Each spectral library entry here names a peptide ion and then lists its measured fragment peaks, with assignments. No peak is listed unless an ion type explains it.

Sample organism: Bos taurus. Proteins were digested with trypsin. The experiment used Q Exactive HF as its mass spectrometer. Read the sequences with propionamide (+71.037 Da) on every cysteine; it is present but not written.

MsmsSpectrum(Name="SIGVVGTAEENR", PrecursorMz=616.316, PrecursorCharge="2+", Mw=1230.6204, ms2=[(86.096,18,"imm L/I"),(102.055,6,"imm E"),(129.102,28,"int. GV-CO"),(157.096,13,"int. GV"),(173.128,91,"a2+"),(175.118,37,"y1+"),(201.086,11,"int. AE"),(201.123,42,"b2+"),(258.144,66,"b3+"),(289.162,7,"y2+"),(329.217,36,"a4+"),(339.202,10,"b4-H2O+"),(357.213,32,"b4+"),(429.210,12,"y8-H2O++"),(438.266,6,"b5-H2O+"),(547.240,7,"y4+"),(618.281,11,"y5+"),(719.324,15,"y6+"),(758.330,11,"y7-H2O+"),(776.350,100,"y7+"),(875.419,95,"y8+"),(1031.503,45,"y10+")])
Posterior probability: 0.99

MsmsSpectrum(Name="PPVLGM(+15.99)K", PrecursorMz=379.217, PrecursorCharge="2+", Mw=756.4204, ms2=[(70.066,100,"imm P"),(72.081,6,"imm V"),(84.081,8,"imm K-NH3"),(86.097,6,"imm L/I"),(129.102,13,"y1-H2O+"),(130.086,4,"y1-NH3+"),(147.113,5,"y1+"),(167.119,2,"a2+"),(169.133,9,"int. PV-CO"),(197.128,6,"int. PV"),(294.180,2,"b3+"),(298.692,7,"y6-CH4SO++"),(330.691,30,"y6++"),(347.219,27,"precursor-CH4SO++"),(351.169,2,"y3+"),(400.255,4,"y4-CH4SO+"),(407.266,2,"b4+"),(464.245,9,"y4+"),(563.320,6,"y5+"),(596.375,20,"y6-CH4SO+"),(660.371,18,"y6+")])
Posterior probability: 0.99

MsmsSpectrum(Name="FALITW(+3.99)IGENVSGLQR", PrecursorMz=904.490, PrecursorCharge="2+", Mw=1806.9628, ms2=[(175.119,7,"y1+"),(191.117,8,"a2+"),(215.139,10,"int. IT"),(219.112,58,"b2+"),(292.130,8,"int. TW(+3.99)"),(303.174,5,"y2+"),(332.196,62,"b3+"),(417.285,11,"a4+"),(445.282,8,"b4+"),(473.282,13,"y4+"),(546.326,6,"b5+"),(560.314,15,"y5+"),(659.373,8,"y6+"),(736.391,8,"b6+"),(773.426,15,"y7+"),(902.471,12,"y8+"),(959.485,100,"y9+"),(1072.574,33,"y10+"),(1245.627,10,"y11-NH3+"),(1262.644,26,"y11+"),(1363.702,58,"y12+"),(1476.757,11,"y13+")])
Posterior probability: 0.90

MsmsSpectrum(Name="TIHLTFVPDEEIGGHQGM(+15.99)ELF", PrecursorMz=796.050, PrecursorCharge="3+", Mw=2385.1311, ms2=[(166.086,57,"y1+"),(215.140,11,"b2+"),(279.171,12,"y2+"),(334.184,9,"b3-H2O+"),(352.197,56,"b3+"),(465.281,28,"b4+"),(471.175,33,"int. PDEE"),(548.317,9,"b5-H2O+"),(566.329,16,"b5+"),(695.391,35,"b6-H2O+"),(713.398,32,"b6+"),(812.466,100,"b7+"),(989.964,13,"b18++"),(991.439,28,"y9+"),(1024.534,9,"b9+"),(1040.510,10,"y10-CH4SO+"),(1054.485,40,"b19++"),(1153.577,9,"b10+"),(1282.629,31,"b11+")])
Posterior probability: 0.98